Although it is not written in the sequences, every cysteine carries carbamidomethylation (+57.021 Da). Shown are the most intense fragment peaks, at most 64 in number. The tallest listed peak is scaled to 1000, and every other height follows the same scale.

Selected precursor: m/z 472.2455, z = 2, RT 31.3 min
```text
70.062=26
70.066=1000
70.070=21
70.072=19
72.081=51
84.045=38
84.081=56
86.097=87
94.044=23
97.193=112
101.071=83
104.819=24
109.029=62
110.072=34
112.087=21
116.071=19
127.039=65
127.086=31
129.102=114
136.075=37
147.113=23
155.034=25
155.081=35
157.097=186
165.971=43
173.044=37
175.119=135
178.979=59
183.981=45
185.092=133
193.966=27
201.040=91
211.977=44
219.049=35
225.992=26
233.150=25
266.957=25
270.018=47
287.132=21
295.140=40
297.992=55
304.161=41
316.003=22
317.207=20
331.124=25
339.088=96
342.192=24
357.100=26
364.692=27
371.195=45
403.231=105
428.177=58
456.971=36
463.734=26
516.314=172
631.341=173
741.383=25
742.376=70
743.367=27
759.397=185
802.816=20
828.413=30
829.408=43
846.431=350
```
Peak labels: 175.119 y1 +R, 304.161 y2 +E, 403.231 y3 +V, 516.314 y4 +I, 631.341 y5 +D, 759.397 y6 +Q, 846.431 y7 +S, 185.092 b2 +PS, 428.177 b4 +QD, 287.132 y2-NH3, 741.383 y6-H2O, 742.376 y6-NH3, 371.195 y6-H2O^2, 828.413 y7-H2O, 829.408 y7-NH3, 295.140 b3-H2O, 157.097 a2, 463.734 precursor-NH3^2, 331.124 int SQD, 70.066 immonium P, 72.081 immonium V, 84.045 immonium E-H2O, 86.097 immonium L/I, 101.071 immonium Q, 112.087 immonium R-NH3
Proposed sequence: PSQDIVER, probability 0.99
Modified residues: none
Calculated mass: 942.4771 Da
Share of listed intensity explained: 67%
Bond coverage: 7 of 7
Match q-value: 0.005
Protein: Joining chain of multimeric IgA and IgM (JCHAIN, G3TYG4)
Position in protein: 52-59
Species: Loxodonta africana
Cleavage: one end was not made by the enzyme
Residues whose order the peaks leave open: none

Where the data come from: The sample is from Loxodonta africana. Proteolysis: trypsin. Recorded with HCD fragmentation (instrument: Q Exactive Plus).